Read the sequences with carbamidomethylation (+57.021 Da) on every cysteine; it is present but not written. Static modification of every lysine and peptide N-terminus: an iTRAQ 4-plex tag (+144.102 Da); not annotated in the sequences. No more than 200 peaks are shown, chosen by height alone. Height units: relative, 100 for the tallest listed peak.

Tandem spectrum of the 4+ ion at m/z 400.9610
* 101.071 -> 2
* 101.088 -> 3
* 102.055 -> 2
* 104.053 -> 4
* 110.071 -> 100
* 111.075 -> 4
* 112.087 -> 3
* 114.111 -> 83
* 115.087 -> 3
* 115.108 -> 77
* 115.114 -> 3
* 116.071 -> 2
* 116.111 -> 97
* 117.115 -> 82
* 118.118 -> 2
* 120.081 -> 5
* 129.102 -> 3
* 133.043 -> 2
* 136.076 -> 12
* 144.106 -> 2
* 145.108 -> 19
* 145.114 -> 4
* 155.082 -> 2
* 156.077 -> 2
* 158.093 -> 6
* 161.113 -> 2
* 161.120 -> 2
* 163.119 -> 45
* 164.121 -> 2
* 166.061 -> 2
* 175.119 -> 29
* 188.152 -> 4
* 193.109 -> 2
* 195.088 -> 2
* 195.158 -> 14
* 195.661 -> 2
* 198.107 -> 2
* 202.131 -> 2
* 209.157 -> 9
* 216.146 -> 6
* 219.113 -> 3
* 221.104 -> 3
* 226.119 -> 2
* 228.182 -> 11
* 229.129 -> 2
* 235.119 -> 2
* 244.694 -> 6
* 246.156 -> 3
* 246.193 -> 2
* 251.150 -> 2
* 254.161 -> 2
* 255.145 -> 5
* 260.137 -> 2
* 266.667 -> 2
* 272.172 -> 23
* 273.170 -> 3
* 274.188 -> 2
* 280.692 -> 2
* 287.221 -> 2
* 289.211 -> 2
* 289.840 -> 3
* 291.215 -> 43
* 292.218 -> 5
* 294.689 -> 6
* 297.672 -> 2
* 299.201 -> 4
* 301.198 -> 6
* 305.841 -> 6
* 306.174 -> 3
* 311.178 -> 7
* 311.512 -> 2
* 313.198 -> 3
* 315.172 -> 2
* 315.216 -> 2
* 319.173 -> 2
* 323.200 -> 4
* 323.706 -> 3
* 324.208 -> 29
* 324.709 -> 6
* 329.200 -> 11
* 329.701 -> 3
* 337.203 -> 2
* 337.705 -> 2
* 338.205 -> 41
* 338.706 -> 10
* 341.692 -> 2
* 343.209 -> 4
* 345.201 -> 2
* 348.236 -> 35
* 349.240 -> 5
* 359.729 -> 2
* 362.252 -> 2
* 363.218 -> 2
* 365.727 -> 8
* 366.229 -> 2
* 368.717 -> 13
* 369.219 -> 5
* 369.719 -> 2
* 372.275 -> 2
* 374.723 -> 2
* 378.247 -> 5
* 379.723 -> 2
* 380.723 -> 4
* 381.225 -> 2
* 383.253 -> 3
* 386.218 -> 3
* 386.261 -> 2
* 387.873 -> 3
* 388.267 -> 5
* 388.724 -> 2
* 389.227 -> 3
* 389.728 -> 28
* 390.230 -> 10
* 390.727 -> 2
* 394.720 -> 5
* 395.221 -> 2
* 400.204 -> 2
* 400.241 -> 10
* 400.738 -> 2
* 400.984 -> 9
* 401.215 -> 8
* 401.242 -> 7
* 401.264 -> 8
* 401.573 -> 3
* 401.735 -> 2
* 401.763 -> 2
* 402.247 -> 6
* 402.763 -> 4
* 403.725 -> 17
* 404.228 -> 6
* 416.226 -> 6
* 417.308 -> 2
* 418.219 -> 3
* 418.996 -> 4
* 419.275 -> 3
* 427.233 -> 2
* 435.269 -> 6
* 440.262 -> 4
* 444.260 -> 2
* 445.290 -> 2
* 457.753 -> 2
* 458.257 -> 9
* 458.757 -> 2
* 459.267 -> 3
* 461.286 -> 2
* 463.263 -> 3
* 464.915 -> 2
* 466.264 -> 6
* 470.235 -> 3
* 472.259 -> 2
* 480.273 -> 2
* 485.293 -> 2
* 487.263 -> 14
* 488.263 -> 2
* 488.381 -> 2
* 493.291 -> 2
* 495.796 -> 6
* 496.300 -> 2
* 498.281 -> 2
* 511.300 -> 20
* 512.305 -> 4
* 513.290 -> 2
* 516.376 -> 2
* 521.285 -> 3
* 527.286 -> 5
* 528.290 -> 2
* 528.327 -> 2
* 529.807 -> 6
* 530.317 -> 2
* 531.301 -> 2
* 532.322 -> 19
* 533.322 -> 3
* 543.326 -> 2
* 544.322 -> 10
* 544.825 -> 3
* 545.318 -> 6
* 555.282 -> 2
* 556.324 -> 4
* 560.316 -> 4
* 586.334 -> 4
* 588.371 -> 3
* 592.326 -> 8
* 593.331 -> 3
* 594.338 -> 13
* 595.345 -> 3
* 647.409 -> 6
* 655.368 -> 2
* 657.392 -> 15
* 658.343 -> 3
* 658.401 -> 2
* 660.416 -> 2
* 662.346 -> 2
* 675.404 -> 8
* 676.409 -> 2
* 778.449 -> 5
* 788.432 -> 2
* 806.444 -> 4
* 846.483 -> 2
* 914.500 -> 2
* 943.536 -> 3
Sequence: GKGGSMHM[+15.9949]YGK
Match confidence: high
Modified residues: oxidation on M8 | Formula: C60[13C]9H113N18[15N]3O18S2 | Calculated monoisotopic mass: 1599.8227 Da | Precursor mass error: -4.9 ppm | Source protein: Pyruvate dehydrogenase E1 component subunit alpha, testis-specific form, mitochondrial (Pdha2, P35487) | Taxon: Mus musculus | Observed mass: 1599.815 Da | Order not fixed by the main ion series: K2-G4
Peak assignments: 291.215 y1, 348.236 y2, 511.300 y3, 202.131 b1, 588.371 b4, 294.689 b4^2+, 675.404 b5, 338.205 b5^2+, 806.444 b6, 403.725 b6^2+, 472.259 b7^2+, 315.172 b7^3+, 274.188 y1-NH3, 493.291 y3-H2O, 594.338 y4-CH4SO, 657.392 b5-H2O, 329.200 b5-H2O^2+, 788.432 b6-H2O, 394.720 b6-H2O^2+, 647.409 a5, 778.449 a6, 104.053 immonium M, 110.071 immonium H, 136.076 immonium Y, 145.108 cleaved tag, 114.111 tag reporter, 115.108 tag reporter, 115.114 tag reporter, 116.111 tag reporter, 117.115 tag reporter, 111.075 immonium H isotope, 118.118 tag reporter isotope, 292.218 y1 isotope, 329.701 b5-H2O^2+ isotope, 338.706 b5^2+ isotope, 349.240 y2 isotope, 395.221 b6-H2O^2+ isotope, 404.228 b6^2+ isotope, 512.305 y3 isotope, 595.345 y4-CH4SO isotope, 658.401 b5-H2O isotope, 676.409 b5 isotope

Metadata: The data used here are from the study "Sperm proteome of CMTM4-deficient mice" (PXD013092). The analysed material came from Mus musculus. Sample conditions: material: sperm; itraq mix: Cmtm4 knockout and wild type. Digestion enzyme: trypsin. The instrument in this experiment was Q Exactive.